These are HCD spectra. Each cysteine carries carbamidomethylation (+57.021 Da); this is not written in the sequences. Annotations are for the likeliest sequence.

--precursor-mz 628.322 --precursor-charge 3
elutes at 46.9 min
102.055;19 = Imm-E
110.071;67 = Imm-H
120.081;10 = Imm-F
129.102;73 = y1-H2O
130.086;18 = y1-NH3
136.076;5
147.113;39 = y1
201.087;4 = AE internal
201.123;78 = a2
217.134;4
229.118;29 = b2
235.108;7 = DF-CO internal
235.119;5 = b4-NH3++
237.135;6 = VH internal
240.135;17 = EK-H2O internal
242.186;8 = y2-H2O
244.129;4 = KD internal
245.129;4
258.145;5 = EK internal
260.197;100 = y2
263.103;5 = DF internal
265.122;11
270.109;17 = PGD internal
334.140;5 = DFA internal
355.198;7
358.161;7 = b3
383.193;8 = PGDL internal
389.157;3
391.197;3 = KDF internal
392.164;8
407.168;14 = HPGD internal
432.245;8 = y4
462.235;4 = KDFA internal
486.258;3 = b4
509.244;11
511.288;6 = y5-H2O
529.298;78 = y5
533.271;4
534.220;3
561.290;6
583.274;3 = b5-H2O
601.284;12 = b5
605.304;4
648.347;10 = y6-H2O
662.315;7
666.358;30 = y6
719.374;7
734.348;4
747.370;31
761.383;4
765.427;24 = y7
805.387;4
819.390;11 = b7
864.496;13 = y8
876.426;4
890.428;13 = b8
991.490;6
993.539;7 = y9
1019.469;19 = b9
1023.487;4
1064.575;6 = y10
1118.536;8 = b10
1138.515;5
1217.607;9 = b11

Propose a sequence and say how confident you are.
DLEKDFAAEVVHPGDLK
Confidence: 0.99

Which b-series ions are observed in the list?
b2, b3, b4, b5, b7, b8, b9, b10 and b11.

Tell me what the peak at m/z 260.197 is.
m/z 260.197 = y2; the last 2 residues (LK), charge 1+.